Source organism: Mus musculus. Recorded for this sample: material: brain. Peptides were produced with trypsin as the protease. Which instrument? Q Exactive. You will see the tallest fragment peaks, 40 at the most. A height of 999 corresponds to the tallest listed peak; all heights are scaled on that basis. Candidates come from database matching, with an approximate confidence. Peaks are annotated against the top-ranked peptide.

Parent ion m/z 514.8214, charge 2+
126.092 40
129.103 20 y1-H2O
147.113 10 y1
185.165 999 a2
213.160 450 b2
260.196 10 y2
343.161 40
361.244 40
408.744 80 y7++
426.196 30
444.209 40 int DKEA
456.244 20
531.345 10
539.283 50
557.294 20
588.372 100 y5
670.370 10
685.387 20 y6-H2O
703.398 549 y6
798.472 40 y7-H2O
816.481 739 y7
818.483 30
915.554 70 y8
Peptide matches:
#1 LVLDKEAIK 99%
PTMs: none; Elemental formula: C47H85N11O14; Theoretical neutral mass: 1027.6277 Da; Error: +0.5 ppm; Explained intensity: 92%; Residues whose order the peaks leave open: K5-A7